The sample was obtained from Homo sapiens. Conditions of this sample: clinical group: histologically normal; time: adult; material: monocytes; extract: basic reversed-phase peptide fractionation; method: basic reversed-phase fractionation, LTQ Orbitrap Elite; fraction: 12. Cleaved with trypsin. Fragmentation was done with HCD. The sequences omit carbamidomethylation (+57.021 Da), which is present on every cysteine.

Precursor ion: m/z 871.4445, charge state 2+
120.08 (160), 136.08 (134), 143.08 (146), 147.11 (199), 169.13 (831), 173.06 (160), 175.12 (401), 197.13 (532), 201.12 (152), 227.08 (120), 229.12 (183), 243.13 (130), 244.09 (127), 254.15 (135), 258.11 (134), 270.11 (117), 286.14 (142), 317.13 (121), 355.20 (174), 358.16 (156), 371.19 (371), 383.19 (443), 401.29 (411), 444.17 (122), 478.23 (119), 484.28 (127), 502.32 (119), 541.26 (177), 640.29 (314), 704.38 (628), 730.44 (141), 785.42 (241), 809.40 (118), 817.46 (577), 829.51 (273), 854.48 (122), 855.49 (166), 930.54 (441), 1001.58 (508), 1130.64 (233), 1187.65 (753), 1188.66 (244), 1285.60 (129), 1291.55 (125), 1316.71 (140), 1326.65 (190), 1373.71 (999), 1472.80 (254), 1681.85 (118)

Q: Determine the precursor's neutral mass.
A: 1740.874 Da; that is (m/z − 1.00728) times 2.

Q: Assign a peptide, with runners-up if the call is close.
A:
1. (carb)-EPVGEGEALLGMDLLR | 99%

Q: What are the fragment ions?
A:
169.13: internal PV-CO
173.06: b1
175.12: y1
197.13: internal PV
201.12: internal DL-CO
229.12: internal DL
244.09: internal GEG
254.15: internal PVG
258.11: internal GEA
270.11: b2
286.14: internal VGE
371.19: internal GEAL
383.19: internal PVGE
401.29: y3
704.38: y6
785.42: y15^2
817.46: y7
930.54: y8
1001.58: y9
1187.65: y11
1373.71: y13

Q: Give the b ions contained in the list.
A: b1 and b2.